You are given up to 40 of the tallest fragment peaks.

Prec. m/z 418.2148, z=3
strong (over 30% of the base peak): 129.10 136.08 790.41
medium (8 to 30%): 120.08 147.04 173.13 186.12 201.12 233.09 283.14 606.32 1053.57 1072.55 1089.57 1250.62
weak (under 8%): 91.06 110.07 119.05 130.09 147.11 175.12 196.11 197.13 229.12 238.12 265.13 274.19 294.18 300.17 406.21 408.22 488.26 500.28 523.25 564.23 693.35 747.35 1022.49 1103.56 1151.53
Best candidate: YNGKPGLDNFK
How sure: confident
Lower-ranked matches: -
Molecular formula: C57H85N15O17
Theoretical neutral mass: 1251.6248 Da
Error: -1.8 ppm
Matched intensity: 71%
Backbone bonds with an ion: 7 of 10
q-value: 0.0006
Observed mass: 1251.623 Da
Order taken from the database: N2-K4, G6-L7
Matched peaks:
imm F 120.08
y1-H2O 129.10
y1-NH3 130.09
imm Y 136.08
y1 147.11
int. GK 186.12
int. LD-CO 201.12
int. LD 229.12
y2 294.18
int. NGK 300.17
y3 408.22
y4 523.25
y6 693.35
y7 790.41
y10-NH3 1072.55
y10 1089.57

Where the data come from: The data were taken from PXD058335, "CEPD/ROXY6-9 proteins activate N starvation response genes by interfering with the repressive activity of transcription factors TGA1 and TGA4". The sample under study is from Arabidopsis thaliana. The sample: strain: Col-0; material: root; treatment: biotin 150 µM, 1 h; extract: streptavidin pull-down of biotinylated proteins. Digestion: trypsin. Spectrometer: Q Exactive HF. Fragment peaks have been charge-reduced to 1+ wherever their charge could be determined.